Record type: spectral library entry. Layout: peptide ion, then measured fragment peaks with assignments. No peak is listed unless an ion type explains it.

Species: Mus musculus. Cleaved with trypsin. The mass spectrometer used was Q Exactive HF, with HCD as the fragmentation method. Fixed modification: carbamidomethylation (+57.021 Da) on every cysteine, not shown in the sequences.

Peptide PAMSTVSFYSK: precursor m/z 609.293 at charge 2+
(169.10 : 1000) b2
(141.10 : 903) a2
(129.10 : 443) y1-18
(120.08 : 436) imm F
(1049.49 : 331) y9
(173.13 : 320) internal TV-28
(234.14 : 306) y2
(918.45 : 302) y8
(136.08 : 262) imm Y
(1120.53 : 243) y10
(397.20 : 234) y3
(631.30 : 220) y5
(147.11 : 217) y1
(130.09 : 175) y1-17
(544.27 : 141) y4
(831.42 : 113) y7
(300.14 : 95) b3
(730.38 : 91) y6
(387.17 : 80) b4
(470.21 : 75) b5-18
(201.12 : 41) internal TV
Estimated probability: 99%

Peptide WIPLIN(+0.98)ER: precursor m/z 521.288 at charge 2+
(304.16 : 1000) y2
(272.17 : 621) a2
(742.41 : 448) y6
(183.15 : 312) internal IP-28
(175.12 : 306) y1
(211.14 : 219) internal IP
(159.09 : 196) imm W
(532.27 : 195) y4
(419.19 : 167) y3
(645.35 : 142) y5
(371.71 : 79) y6^2+
(158.09 : 41) y1-17
(402.16 : 21) y3-17
Estimated probability: 99%

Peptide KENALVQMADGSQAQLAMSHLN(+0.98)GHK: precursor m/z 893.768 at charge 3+
(995.45 : 1000) y9
(129.10 : 940) y1-18
(456.22 : 938) y4
(341.19 : 676) y3
(1108.55 : 582) y10
(655.37 : 331) b6
(556.31 : 329) b5
(783.43 : 327) b7
(569.30 : 287) y5
(925.43 : 249) y8 isotope
(1100.54 : 248) b10
(924.43 : 243) y8
(1219.58 : 237) y11-17
(793.38 : 234) y7
(299.17 : 212) internal NAL
(147.11 : 208) y1
(195.09 : 177) internal GH
(706.36 : 170) y6
(240.13 : 160) b2-18
(426.20 : 148) b4-17
Estimated probability: 98%

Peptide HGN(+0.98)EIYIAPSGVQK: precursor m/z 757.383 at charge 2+
(615.34 : 1000) y6
(129.10 : 637) y1-18
(195.09 : 615) b2
(899.42 : 586) b8
(686.38 : 582) y7
(258.14 : 562) y2-17
(715.30 : 542) b6
(552.24 : 528) b5
(439.16 : 523) b4
(828.38 : 446) b7
(147.11 : 400) y1
(257.16 : 362) y2-18
(310.11 : 338) b3
(275.17 : 297) y2
(962.53 : 297) y9
(136.08 : 292) imm Y
(130.09 : 262) y1-17
(524.24 : 244) a5
(292.10 : 232) b3-18
(341.18 : 199) internal PSGV
(799.46 : 177) y8
(224.10 : 168) internal PSG-18
(1376.70 : 153) y13
(243.13 : 152) internal EI
(469.24 : 144) internal PSGVQ
(242.11 : 144) internal PSG
(215.14 : 143) internal EI-28
(431.26 : 137) y4
(167.09 : 117) a2
Estimated probability: 99%

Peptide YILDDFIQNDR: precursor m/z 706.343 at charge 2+
(249.16 : 1000) a2
(136.08 : 926) imm Y
(1135.54 : 659) y9
(1022.45 : 359) y8
(277.15 : 271) b2
(175.12 : 254) y1
(792.40 : 252) y6
(907.42 : 241) y7
(532.25 : 175) y4
(645.33 : 141) y5
(120.08 : 121) imm F
(344.14 : 78) internal LDD
(404.19 : 70) y3
(199.18 : 44) internal IL-28
(201.12 : 44) internal LD-28
(515.22 : 41) y4-17
(229.12 : 40) internal LD
(1248.61 : 39) y10
(158.09 : 37) y1-17
(378.13 : 36) internal DDF
(290.14 : 32) y2
(1118.52 : 29) y9-17
(1117.52 : 28) y9-18
(1005.42 : 27) y8-17
(387.16 : 26) y3-17
(514.24 : 14) y4-18
(342.20 : 14) internal ILD
(263.10 : 14) internal DF
(227.18 : 13) internal IL
(1004.44 : 11) y8-18
(628.30 : 10) y5-17
Estimated probability: 99%